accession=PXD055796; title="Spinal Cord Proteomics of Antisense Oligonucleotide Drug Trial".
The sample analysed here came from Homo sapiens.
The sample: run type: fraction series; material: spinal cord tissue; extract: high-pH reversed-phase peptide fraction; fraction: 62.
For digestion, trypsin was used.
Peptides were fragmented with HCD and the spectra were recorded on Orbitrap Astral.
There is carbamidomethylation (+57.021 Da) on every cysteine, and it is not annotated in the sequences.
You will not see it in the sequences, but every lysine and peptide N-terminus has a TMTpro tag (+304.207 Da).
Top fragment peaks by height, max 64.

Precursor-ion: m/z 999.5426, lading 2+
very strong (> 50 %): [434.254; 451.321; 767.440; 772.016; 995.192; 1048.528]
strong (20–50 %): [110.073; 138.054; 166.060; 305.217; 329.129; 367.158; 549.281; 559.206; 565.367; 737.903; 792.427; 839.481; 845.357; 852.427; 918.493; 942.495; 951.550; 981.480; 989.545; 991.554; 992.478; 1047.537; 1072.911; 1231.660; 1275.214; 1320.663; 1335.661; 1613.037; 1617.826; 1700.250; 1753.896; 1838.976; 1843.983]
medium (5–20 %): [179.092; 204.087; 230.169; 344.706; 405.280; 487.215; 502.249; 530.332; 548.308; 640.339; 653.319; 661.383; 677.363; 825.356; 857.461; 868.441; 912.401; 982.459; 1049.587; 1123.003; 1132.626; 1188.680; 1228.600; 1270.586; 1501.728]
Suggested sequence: ENLEQEIAAMNK
P(correct): 0.99
Mods: only the fixed ones; Elemental formula: C73[13C]14H146N18[15N]4O28S; Theoretical neutral mass: 1997.0749 Da; Precursor mass error: -2.1 ppm; Share of listed intensity explained: 26%; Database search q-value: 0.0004; Species: Homo sapiens; Order not shown by the fragments: E4-Q5, I7-A8, A9-M10
Ions assigned: 305.217 (tag ion); 434.254 (b1); 451.321 (y1); 548.308 (b2); 565.367 (y2); 661.383 (b3); 767.440 (y4); 918.493 (b5); 951.550 (y6); 1047.537 (b6); 1231.660 (b8); 1320.663 (y9-NH3)